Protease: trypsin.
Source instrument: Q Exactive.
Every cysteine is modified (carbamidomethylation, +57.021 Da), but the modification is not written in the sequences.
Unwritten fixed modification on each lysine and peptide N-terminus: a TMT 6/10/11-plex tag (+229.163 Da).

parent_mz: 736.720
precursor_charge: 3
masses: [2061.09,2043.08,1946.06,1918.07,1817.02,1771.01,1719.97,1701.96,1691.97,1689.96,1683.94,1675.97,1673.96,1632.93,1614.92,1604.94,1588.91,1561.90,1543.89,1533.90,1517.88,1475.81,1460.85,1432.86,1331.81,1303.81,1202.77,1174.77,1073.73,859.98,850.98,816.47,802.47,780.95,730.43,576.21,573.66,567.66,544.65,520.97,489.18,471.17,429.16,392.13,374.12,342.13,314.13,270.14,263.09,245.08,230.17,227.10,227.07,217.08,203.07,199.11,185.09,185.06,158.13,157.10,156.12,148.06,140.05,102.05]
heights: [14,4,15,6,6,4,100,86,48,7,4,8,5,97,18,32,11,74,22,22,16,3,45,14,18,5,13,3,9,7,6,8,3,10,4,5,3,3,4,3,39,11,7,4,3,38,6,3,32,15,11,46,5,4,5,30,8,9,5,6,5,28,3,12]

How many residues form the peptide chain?
The peptide is 13 residues long.

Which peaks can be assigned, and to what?
102.05 -> imm E; 148.06 -> y1+; 157.10 -> int. SP-CO; 185.09 -> int. SP; 199.11 -> int. PE-CO; 227.10 -> int. PE; 230.17 -> tag ion; 245.08 -> y2-H2O+; 263.09 -> y2+; 314.13 -> int. SPE; 342.13 -> int. PED; 374.12 -> y3-H2O+; 392.13 -> y3+; 429.16 -> int. SPED; 471.17 -> y4-H2O+; 489.18 -> y4+; 576.21 -> y5+; 1073.73 -> b3+; 1174.77 -> a4+; 1202.77 -> b4+; 1303.81 -> a5+; 1331.81 -> b5+; 1432.86 -> a6+; 1460.85 -> b6+; 1533.90 -> a7+; 1543.89 -> b7-H2O+; 1561.90 -> b7+; 1604.94 -> a8+; 1614.92 -> b8-H2O+; 1632.93 -> b8+; 1691.97 -> a9+; 1701.96 -> b9-H2O+; 1719.97 -> b9+; 1817.02 -> b10+; 1918.07 -> a11+; 1946.06 -> b11+; 2043.08 -> b12-H2O+; 2061.09 -> b12+

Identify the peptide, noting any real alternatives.
KKEEEETASPEDE
ID confidence: secure, 99%

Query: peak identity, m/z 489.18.
The peak at m/z 489.18 belongs to y4+, i.e. the last 4 residues (PEDE), charge 1+.

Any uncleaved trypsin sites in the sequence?
2 in total, after K1 and K2.

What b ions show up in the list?
b3, b4, b5, b6, b7, b8, b9, b10, b11 and b12.

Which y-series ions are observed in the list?
y1, y2, y3, y4 and y5.